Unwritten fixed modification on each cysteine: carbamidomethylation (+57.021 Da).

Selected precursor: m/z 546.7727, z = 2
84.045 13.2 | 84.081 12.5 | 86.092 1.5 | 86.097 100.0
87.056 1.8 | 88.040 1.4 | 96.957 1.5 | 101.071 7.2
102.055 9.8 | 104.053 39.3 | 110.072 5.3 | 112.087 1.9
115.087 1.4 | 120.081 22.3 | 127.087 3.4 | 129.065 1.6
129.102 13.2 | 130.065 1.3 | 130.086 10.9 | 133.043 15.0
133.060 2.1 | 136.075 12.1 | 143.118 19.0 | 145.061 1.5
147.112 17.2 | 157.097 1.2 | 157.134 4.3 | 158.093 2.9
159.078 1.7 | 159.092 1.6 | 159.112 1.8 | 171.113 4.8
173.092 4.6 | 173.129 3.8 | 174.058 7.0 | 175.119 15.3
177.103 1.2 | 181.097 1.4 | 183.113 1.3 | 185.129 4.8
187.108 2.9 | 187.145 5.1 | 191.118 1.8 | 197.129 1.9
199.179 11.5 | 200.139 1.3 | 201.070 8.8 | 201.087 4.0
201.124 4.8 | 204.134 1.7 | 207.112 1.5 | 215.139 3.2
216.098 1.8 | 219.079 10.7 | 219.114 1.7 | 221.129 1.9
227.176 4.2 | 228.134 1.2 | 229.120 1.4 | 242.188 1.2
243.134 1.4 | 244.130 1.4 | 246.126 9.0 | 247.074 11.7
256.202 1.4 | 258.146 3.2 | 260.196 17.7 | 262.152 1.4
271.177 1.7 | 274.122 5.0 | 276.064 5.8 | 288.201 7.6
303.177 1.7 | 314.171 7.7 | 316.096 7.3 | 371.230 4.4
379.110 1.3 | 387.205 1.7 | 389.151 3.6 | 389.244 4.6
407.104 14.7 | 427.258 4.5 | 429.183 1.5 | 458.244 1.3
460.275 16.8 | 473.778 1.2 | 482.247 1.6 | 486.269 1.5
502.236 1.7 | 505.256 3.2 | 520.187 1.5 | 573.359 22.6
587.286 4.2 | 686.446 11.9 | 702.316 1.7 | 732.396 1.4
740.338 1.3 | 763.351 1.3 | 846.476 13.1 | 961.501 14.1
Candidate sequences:
  MDCIIAEIK - almost certain
Chemical formula: C46H81N11O15S2
Neutral mass: 1091.531 Da
Stretches of unproven order: A6-E7
Ion assignments: 84.045 immonium E-H2O, 84.081 immonium K-NH3, 86.097 immonium L/I, 88.040 immonium D, 102.055 immonium E, 104.053 immonium M, 129.102 y1-H2O, 130.086 y1-NH3, 133.043 immonium C(cam), 147.112 y1, 157.134 internal-IA-CO, 173.092 internal-AE-CO, 185.129 internal-IA, 199.179 internal-II-CO, 201.087 internal-AE, 215.139 internal-EI-CO, 219.079 a2, 227.176 internal-II, 243.134 internal-EI, 246.126 internal-CI-CO, 247.074 b2, 260.196 y2, 274.122 internal-CI, 276.064 internal-DC, 314.171 internal-IAE, 371.230 y3-H2O, 379.110 a3, 387.205 internal-CII, 389.151 internal-DCI, 407.104 b3, 458.244 internal-CIIA, 460.275 y4, 502.236 internal-DCII, 520.187 b4, 573.359 y5, 686.446 y6, 846.476 y7, 961.501 y8

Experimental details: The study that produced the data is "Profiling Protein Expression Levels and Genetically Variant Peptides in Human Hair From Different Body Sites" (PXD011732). The biological source of the sample is Homo sapiens. Hair shafts were rinsed and heated overnight in sodium dodecanoate buffer with dithioerythritol, alkylated with iodoacetamide, and detergent was removed by ethyl acetate extraction; trypsin digestion; nanoLC-MS/MS on a Q Exactive Orbitrap. Protein cleavage by trypsin. Fragmentation was carried out by HCD, with Q Exactive as the instrument.